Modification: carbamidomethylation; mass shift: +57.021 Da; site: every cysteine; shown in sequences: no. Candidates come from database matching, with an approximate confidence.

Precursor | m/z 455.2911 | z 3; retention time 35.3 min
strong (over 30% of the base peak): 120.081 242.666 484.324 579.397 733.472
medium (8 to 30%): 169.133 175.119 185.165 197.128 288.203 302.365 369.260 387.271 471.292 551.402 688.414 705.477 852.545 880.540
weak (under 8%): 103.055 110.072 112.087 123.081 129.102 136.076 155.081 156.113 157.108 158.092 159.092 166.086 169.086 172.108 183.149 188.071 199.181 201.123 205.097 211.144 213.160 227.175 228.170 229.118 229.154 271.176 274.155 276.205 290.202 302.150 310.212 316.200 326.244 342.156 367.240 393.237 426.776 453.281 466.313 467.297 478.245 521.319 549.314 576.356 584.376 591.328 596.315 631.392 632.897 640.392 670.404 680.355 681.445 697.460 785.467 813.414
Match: VIRPLPGFPVIR
Probability correct: 0.99
Also possible: none in contention
Elemental formula: C66H110N18O13
Monoisotopic mass: 1362.8500 Da
Precursor error: +1.1 ppm
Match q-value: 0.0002
Precursor neutral mass: 1362.851 Da
Specificity: one end was not made by the enzyme
Marked peaks: 120.08 is immonium F, 484.32 is y_4, 733.47 is b_7, 242.67 is y_4 2+, 579.40 is b_5, 387.27 is y_3, 852.55 is a_8, 185.17 is a_2, 288.20 is y_2, 175.12 is y_1, 880.54 is b_8, 688.41 is y_6, 551.40 is a_5, 169.13 is int(PV-CO), 369.26 is b_3, 197.13 is int(PV), 705.48 is a_7, 155.08 is int(PG), 213.16 is b_2, 183.15 is int(PL-CO), 271.18 is y_2-NH3, 467.30 is y_4-NH3, 211.14 is int(PL), 631.39 is y_5, 785.47 is y_7, 310.21 is int(PVI), 576.36 is y_10 2+, 393.24 is y_7 2+, 466.31 is b_4, 632.90 is y_11 2+, 367.24 is b_7 2+, 157.11 is y_1-H2O, 316.20 is y_5 2+, 290.20 is b_5 2+, 205.10 is int(GF), 302.15 is int(PGF), 158.09 is y_1-NH3, 112.09 is immonium R-NH3

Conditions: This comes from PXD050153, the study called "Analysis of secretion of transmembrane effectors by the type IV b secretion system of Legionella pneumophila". Source organism: Legionella pneumophila. The digesting enzyme was trypsin. Instrument: Q Exactive, HCD.